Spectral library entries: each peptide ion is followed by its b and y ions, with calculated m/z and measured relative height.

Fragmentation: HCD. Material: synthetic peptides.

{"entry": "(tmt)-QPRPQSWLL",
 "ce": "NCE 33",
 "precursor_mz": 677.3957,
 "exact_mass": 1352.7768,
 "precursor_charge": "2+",
 "peak_mz": [132.1019, 245.1860, 358.2288, 418.7506, 462.2667, 555.3063, 611.3827, 611.8483, 743.4086, 836.4940, 923.5260, 996.5625, 1109.6053, 1222.6895],
 "abundance": [0.030, 0.130, 0.540, 0.080, 0.130, 0.590, 0.110, 1.000, 0.060, 0.020, 0.050, 0.520, 0.090, 0.020],
 "ann": ["y1", "y2", "b1", "b5++", "b6++", "b7++", "b3", "b8++", "y6", "b5", "b6", "y8", "b7", "b8"]}

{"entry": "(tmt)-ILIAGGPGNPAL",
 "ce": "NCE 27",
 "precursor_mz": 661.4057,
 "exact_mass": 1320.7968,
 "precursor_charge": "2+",
 "peak_mz": [203.1390, 300.1918, 343.2543, 414.2347, 456.3383, 568.3090, 569.4224, 625.3304, 640.4595, 682.3519, 697.4810, 754.5024, 908.5767, 1022.6196],
 "abundance": [0.030, 1.000, 0.020, 0.030, 0.040, 0.100, 0.150, 0.040, 0.240, 0.030, 0.170, 0.500, 0.100, 0.930],
 "ann": ["y2", "y3", "b1", "y4", "b2", "y6", "b3", "y7", "b4", "y8", "b5", "b6", "b8", "b9"]}

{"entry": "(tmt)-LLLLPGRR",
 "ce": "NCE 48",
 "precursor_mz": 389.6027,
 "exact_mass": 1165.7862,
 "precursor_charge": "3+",
 "peak_mz": [175.1190, 243.1508, 343.2543, 388.2415, 456.3383, 485.2943, 569.4224],
 "abundance": [0.520, 0.100, 1.000, 0.010, 0.400, 0.050, 0.030],
 "ann": ["y1", "y4++", "b1", "y3", "b2", "y4", "b3"]}

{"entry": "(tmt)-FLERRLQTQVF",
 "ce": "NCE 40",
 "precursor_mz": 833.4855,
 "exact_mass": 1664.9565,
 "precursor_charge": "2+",
 "peak_mz": [166.0863, 265.1547, 377.2386, 466.2874, 490.3227, 524.3065, 586.8587, 619.3653, 637.3826, 701.4119, 750.9460, 775.4664, 891.5047, 1047.6058],
 "abundance": [0.284, 0.203, 0.824, 0.270, 0.648, 0.216, 0.176, 1.000, 0.473, 0.500, 0.243, 0.203, 0.284, 0.270],
 "ann": ["y1", "y2", "b1", "b5++", "b2", "y8++", "b7++", "b3", "b8++", "b9++", "b10++", "b4", "y7", "y8"]}

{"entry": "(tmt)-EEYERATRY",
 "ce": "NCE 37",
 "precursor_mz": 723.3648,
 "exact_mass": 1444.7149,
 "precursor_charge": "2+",
 "peak_mz": [182.0812, 338.1823, 359.2128, 398.2090, 439.2299, 468.7349, 479.7407, 488.2554, 510.2671, 544.2620, 554.7772, 632.8278, 651.3187, 666.3682, 780.3613, 795.4108, 936.4624, 958.4741, 1007.4995, 1087.5167, 1108.5472],
 "abundance": [0.040, 0.060, 0.280, 0.020, 0.060, 0.120, 0.080, 0.400, 0.160, 0.160, 0.060, 1.000, 0.280, 0.140, 0.480, 0.040, 0.080, 0.060, 0.020, 0.080, 0.180],
 "ann": ["y1", "y2", "b1", "y6++", "y3", "b5++", "y7++", "b2", "y4", "y8++", "b7++", "b8++", "b3", "y5", "b4", "y6", "b5", "y7", "b6", "y8", "b7"]}

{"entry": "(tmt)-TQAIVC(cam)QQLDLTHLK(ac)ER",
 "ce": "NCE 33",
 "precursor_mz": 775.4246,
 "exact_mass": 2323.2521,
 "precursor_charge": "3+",
 "peak_mz": [175.1190, 304.1616, 331.2179, 362.7086, 413.2325, 459.2765, 469.7745, 474.2671, 527.2880, 530.3136, 583.8300, 587.3511, 643.3976, 647.8593, 711.8886, 724.4100, 742.4661, 791.9039, 825.4577, 841.4382, 869.4614, 902.4967, 926.0034, 938.5418, 1011.0562, 1030.5553, 1053.5687, 1075.5775, 1158.6139, 1166.6528, 1271.6979, 1294.7114, 1386.7249, 1422.7699, 1499.8090, 1582.8007],
 "abundance": [0.140, 0.090, 0.040, 0.190, 0.120, 0.090, 0.130, 0.230, 0.120, 0.410, 0.100, 0.270, 0.880, 0.030, 0.020, 0.350, 1.000, 0.060, 0.350, 0.030, 0.030, 0.250, 0.020, 0.190, 0.020, 0.130, 0.410, 0.030, 0.080, 0.250, 0.020, 0.100, 0.040, 0.030, 0.010, 0.030],
 "ann": ["y1", "y2", "b1", "y5++", "y6++", "b2", "y7++", "y3", "y8++", "b3", "y9++", "y4", "b4", "y10++", "y11++", "y5", "b5", "y12++", "y6", "y13++", "b13++", "b6", "b14++", "y7", "b15++", "b7", "y8", "b16++", "b8", "y9", "b9", "y10", "b10", "y11", "b11", "y12"]}

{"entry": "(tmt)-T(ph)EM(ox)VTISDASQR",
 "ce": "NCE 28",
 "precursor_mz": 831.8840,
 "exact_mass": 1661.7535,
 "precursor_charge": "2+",
 "peak_mz": [175.1190, 303.1775, 390.2096, 411.1842, 461.2467, 540.2268, 576.2736, 663.3057, 687.2622, 776.3897, 786.3306, 877.4374, 976.5058, 1000.4623, 1123.5413, 1202.5214, 1252.5837, 1488.6490],
 "abundance": [0.260, 0.030, 0.050, 0.330, 1.000, 0.190, 0.090, 0.190, 0.070, 0.100, 0.150, 0.220, 0.140, 0.060, 0.080, 0.230, 0.150, 0.040],
 "ann": ["y1", "y2", "y3", "b1", "y4", "b2", "y5", "y6", "b3", "y7", "b4", "y8", "y9", "b6", "y10", "b8", "y11", "b11"]}

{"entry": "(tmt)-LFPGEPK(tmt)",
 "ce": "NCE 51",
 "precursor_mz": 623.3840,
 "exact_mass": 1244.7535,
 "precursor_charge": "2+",
 "peak_mz": [343.2543, 376.2757, 473.3285, 490.3227, 602.3711, 644.3969, 659.3926, 756.4453],
 "abundance": [1.000, 0.310, 0.760, 0.190, 0.010, 0.020, 0.050, 0.050],
 "ann": ["b1", "y1", "y2", "b2", "y3", "b4", "y4", "y5"]}

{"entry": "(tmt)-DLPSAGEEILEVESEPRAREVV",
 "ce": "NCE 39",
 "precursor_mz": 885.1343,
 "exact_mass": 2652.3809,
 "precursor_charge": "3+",
 "peak_mz": [118.0863, 345.1971, 346.1973, 413.7483, 458.2812, 502.2984, 521.7856, 555.3340, 573.3355, 586.3069, 635.8411, 642.3660, 700.3624, 713.4031, 756.9045, 770.4246, 813.4465, 826.4894, 877.9678, 899.4672, 1028.5098, 1042.5640, 1050.0344, 1098.5608, 1141.5939, 1154.6028, 1155.1028, 1254.6779, 1383.7205, 1399.7175, 1512.8016],
 "abundance": [0.030, 1.000, 0.070, 0.410, 0.490, 0.040, 0.110, 0.050, 0.100, 0.060, 0.120, 0.160, 0.040, 0.240, 0.050, 0.220, 0.100, 0.230, 0.060, 0.250, 0.600, 0.060, 0.090, 0.300, 0.160, 0.170, 0.260, 0.110, 0.110, 0.040, 0.060],
 "ann": ["y1", "b1", "y3", "y7++", "b2", "y4", "y9++", "b3", "y5", "y10++", "y11++", "b4", "y12++", "b5", "y13++", "b6", "y14++", "y7", "y15++", "b7", "b8", "y9", "y19++", "y20++", "b9", "b19++", "y21++", "b10", "b11", "y12", "y13"]}

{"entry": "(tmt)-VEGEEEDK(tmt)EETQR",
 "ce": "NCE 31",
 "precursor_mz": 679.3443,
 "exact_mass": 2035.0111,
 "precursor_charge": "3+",
 "peak_mz": [175.1190, 303.1775, 329.2386, 404.2252, 458.2812, 510.2878, 515.3027, 533.2678, 567.8013, 632.3226, 644.3453, 662.3104, 687.8613, 696.8439, 752.3826, 773.3879, 789.8759, 816.9039, 854.3972, 867.4277, 902.4305, 931.4570, 1017.4574],
 "abundance": [0.230, 0.040, 0.130, 0.210, 0.180, 1.000, 0.020, 0.150, 0.190, 0.210, 0.150, 0.020, 0.200, 0.180, 0.320, 0.130, 0.290, 0.500, 0.320, 0.180, 0.100, 0.440, 0.420],
 "ann": ["y1", "y2", "b1", "y3", "b2", "y6++", "b3", "y4", "y7++", "y8++", "b4", "y5", "b8++", "y9++", "b9++", "b5", "y11++", "b10++", "y12++", "b11++", "b6", "b12++", "b7"]}